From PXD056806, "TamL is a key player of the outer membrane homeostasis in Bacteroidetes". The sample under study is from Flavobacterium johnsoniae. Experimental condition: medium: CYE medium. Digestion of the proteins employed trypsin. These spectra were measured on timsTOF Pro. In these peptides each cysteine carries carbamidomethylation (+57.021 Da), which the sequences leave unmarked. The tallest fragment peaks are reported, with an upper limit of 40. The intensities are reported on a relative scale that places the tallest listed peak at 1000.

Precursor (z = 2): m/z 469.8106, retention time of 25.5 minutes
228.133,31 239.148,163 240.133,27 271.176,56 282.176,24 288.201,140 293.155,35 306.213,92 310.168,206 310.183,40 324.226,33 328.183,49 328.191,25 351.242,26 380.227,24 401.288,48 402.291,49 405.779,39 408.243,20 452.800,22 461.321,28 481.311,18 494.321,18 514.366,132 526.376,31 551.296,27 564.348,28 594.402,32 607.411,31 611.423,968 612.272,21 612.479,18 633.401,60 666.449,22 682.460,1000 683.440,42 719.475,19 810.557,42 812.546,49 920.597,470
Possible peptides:
1. QKAPLIIR (confidence 0.99)
Mods: none | Precursor error: -0.7 ppm | Share of listed intensity explained: 69% | Bond coverage: 6 of 7 | Measured neutral mass: 937.607 Da | Residues the ladder does not order: I7-R8
Assigned peaks:
ion	m/z
y6	682.460
y5	611.423
b2-H2O	239.148
y2	288.201
y4	514.366
y5^2	306.213
b6-H2O	633.401
y2-NH3	271.176
y3	401.288
y7	810.557
b3-H2O	310.183
y7^2	405.779
int. PLI	324.226
y5-NH3	594.402
b2-NH3	240.133
b3	328.191